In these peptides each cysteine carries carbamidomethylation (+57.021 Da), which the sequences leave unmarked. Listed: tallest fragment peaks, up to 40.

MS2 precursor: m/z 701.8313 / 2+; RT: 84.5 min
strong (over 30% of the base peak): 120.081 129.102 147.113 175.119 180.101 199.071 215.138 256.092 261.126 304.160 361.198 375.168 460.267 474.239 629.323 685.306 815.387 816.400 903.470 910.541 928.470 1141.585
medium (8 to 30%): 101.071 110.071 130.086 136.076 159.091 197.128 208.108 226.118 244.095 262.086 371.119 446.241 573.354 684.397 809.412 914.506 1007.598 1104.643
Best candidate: EITTCLPDYYK
Confidence: fairly confident
Chemical formula: C63H95N13O21S; Monoisotopic mass: 1401.6486 Da; Intensity explained: 19%; Cleavages seen: 3 of 10; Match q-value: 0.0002; Protein's organism: Mus musculus; Observed mass: 1401.648 Da; Residues whose order the peaks leave open: E1-L6, D8-Y10
Annotation: y1-H2O 129.102, y1-NH3 130.086, imm. Y 136.076, y1 147.113, a2 215.138, y5 685.306, b7 815.387

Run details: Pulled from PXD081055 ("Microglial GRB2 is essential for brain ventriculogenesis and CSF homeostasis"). The sample analysed here came from Mus musculus. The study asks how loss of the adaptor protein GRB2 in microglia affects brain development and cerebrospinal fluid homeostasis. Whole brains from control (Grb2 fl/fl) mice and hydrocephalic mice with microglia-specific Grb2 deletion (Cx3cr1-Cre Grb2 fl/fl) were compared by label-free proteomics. Recorded for this sample: material: whole brain; genotype: wild type (Grb2 fl/fl control). The proteins underwent trypsin digestion. Setup: Q Exactive Plus, HCD.